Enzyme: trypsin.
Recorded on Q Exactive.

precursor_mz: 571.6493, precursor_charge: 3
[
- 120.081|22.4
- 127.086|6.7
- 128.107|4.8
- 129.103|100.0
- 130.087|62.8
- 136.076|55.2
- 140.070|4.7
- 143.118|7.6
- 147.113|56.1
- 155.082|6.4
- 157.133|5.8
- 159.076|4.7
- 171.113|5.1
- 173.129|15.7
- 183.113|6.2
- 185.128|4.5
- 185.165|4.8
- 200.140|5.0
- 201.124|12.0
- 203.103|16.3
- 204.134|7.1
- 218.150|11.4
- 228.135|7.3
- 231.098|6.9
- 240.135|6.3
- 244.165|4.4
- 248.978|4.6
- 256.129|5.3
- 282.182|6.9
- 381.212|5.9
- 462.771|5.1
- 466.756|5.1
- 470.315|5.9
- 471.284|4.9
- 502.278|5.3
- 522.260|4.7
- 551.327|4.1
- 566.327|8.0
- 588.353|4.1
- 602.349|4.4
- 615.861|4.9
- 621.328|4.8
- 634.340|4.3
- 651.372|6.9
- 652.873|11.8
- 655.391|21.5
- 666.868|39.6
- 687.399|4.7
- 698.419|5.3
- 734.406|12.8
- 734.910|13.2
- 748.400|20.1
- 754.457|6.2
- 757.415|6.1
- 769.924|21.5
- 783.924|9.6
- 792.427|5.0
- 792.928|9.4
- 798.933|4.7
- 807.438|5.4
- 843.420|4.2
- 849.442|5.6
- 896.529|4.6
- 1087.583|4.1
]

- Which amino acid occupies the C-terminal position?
  Lysine, i.e. K.

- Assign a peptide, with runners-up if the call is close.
  VTVIRESRYVEYAK
Probability: 0.99

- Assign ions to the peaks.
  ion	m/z
y1-H2O	129.103
y1-NH3	130.087
y1	147.113
Y immonium	136.076
b11++	666.868
b12++	748.400
a2	173.129
b2	201.124
y2	218.150
b13++	783.924
b3-H2O	282.182
b2-H2O	183.113
y3	381.212
y13++	807.438
b6	698.419
b8-NH3++	462.771
y2-H2O	200.140
b8++	471.284
b10++	602.349
b9-NH3	1087.583

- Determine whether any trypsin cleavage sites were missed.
  missed=2; after R5 and R8.

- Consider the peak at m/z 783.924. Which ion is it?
  At m/z 783.924 the ion is b13++, which denotes the first 13 residues (VTVIRESRYVEYA), charge 2+.

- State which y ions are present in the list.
  y1, y2, y3 and y13.